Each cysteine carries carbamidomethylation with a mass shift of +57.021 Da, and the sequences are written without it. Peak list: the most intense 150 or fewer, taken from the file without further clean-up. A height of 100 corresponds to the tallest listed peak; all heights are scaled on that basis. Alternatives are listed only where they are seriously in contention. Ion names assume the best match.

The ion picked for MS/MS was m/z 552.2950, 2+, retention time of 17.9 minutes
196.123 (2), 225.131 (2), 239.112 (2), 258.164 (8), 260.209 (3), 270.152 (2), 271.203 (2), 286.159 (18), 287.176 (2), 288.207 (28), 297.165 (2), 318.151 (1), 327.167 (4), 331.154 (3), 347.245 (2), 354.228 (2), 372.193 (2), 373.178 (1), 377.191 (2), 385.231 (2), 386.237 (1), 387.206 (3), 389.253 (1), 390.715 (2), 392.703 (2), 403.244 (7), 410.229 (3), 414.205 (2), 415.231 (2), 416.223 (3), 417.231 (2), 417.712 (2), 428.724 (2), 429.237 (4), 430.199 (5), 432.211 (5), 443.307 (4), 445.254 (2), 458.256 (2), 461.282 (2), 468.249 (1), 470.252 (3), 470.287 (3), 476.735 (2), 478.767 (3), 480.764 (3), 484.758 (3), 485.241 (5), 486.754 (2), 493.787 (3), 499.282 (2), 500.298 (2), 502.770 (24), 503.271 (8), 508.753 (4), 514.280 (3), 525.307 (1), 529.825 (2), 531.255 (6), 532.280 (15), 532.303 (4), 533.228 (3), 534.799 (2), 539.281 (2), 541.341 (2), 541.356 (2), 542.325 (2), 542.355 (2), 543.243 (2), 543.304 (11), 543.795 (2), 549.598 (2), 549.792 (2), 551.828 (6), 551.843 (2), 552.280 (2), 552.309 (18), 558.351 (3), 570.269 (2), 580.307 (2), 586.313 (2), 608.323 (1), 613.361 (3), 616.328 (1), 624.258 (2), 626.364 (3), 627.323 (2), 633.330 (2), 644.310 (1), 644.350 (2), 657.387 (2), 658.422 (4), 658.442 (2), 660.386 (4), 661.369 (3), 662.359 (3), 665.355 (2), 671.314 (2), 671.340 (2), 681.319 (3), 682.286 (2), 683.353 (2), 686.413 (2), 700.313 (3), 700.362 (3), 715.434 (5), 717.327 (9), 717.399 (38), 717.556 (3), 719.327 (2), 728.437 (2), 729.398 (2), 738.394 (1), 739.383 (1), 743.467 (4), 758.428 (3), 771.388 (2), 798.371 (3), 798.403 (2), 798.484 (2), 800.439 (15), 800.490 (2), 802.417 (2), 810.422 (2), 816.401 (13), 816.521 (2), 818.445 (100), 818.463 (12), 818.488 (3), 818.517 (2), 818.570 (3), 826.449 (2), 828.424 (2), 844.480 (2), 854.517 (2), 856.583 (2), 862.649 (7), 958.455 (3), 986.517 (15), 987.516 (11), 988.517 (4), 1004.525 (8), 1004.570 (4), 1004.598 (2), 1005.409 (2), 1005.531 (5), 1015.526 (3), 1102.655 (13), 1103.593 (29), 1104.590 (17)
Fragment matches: 258.164 a2; 286.159 b2; 287.176 int TGK; 288.207 y2; 373.178 int KED; 385.231 y3-H2O; 387.206 b3; 416.223 int TGKE; 430.199 int GKED; 502.770 y8++; 503.271 y8++ isotope; 532.280 y4; 543.304 precursor-H2O++; 543.795 precursor-NH3++; 660.386 y5; 683.353 b6-H2O; 700.362 y6-NH3; 717.399 y6; 800.439 y7-H2O; 816.401 b7; 818.445 y7; 986.517 y8-H2O; 987.516 y8-H2O isotope; 988.517 y8-H2O 2nd isotope; 1004.525 y8; 1103.593 precursor; 1104.590 precursor isotope
Best hit: VWTGKEDIR (0.85) or VWTGKEDLR (0.15)
I/L variants: identical fragment masses.
Theoretical neutral mass: 1102.5771 Da; Cleavages seen: 6 of 8; Stretches of unproven order: E6-D7, I8-R9

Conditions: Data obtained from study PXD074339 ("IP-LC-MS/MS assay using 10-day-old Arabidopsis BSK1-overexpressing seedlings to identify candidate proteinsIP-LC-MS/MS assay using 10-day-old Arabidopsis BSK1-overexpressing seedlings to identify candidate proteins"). Sample origin: Arabidopsis thaliana. The study seeks proteins that interact with the kinase BSK1 in Arabidopsis. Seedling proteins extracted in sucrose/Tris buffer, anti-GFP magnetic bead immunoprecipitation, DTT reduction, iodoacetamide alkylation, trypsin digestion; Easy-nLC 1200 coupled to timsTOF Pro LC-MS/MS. Recorded for this sample: material: seedlings; time: 10 days; extract: anti-GFP immunoprecipitation. Proteins were subjected to digestion with trypsin. Fragmentation by CID; spectra measured on timsTOF Pro.